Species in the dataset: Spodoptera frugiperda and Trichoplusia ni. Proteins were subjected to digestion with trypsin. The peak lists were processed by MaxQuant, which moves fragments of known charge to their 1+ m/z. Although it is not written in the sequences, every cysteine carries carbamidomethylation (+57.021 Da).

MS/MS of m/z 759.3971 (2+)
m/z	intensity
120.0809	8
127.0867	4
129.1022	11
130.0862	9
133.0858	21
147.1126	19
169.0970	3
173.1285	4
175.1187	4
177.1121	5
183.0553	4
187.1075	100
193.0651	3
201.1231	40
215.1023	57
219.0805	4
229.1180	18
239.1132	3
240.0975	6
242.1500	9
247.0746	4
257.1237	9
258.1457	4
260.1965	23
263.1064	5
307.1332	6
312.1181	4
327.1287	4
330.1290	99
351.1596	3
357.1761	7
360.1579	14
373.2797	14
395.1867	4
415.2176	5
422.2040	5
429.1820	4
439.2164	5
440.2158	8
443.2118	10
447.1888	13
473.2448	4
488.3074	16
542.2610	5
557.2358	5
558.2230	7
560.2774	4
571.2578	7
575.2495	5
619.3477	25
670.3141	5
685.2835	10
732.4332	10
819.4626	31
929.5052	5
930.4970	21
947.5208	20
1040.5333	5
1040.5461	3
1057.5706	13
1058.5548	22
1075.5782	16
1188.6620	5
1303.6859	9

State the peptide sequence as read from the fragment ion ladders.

For the precursor at m/z 759.3971 in charge state 2+, the neutral mass is 1516.780 Da.

From the C-terminus, the y series, with water plus one proton (19.018) as its origin:
y1 147.1126: +128.0948 = K
y2 260.1965: +113.0839 = L/I
y3 373.2797: +113.0832 = L/I
y4 488.3074: +115.0277 = D
y5 619.3477: +131.0403 = M
y6 732.4332: +113.0855 = L/I
y7 819.4626: +87.0294 = S
y8 947.5208: +128.0582 = Q
y9 1075.5782: +128.0574 = Q
y10 1188.6620: +113.0838 = L/I
y11 1303.6859: +115.0239 = D
Last y ion to whole peptide (MH+): 214.10 = a gap that could be D + V

b ions, from the N-terminus, starting at a proton (1.007):
b2 215.1023: +214.0950 = a gap that could be D + V
b3 330.1290: +115.0267 = D
b4 443.2118: +113.0828 = L/I

These singly charged ions give only part of the sequence: [214.0950 Da]DLQQSLMDLLK. I and L are not distinguished.

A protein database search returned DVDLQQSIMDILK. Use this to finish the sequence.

214.0950 Da is DV, whose residues add up to 214.095.
The whole peptide comes to 1516.781 Da, against 1516.780 measured.

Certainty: near certain, 99%
Fragment assignments:
m/z 129.1022: y1-18
m/z 130.0862: y1-17
m/z 147.1126: y1
m/z 173.1285: SI-28 internal
m/z 187.1075: a2
m/z 201.1231: SI internal
m/z 215.1023: b2
m/z 219.0805: MD-28 internal
m/z 229.1180: DL internal
m/z 242.1500: LQ internal
m/z 247.0746: MD internal
m/z 257.1237: QQ internal
m/z 260.1965: y2
m/z 312.1181: b3-18
m/z 330.1290: b3
m/z 357.1761: DLQ internal
m/z 360.1579: IMD internal
m/z 373.2797: y3
m/z 415.2176: a4
m/z 443.2118: b4
m/z 447.1888: SIMD internal
m/z 473.2448: IMDI internal
m/z 488.3074: y4
m/z 619.3477: y5
m/z 732.4332: y6
m/z 819.4626: y7
m/z 929.5052: y8-18
m/z 930.4970: y8-17
m/z 947.5208: y8
m/z 1057.5706: y9-18
m/z 1058.5548: y9-17
m/z 1075.5782: y9
m/z 1188.6620: y10
m/z 1303.6859: y11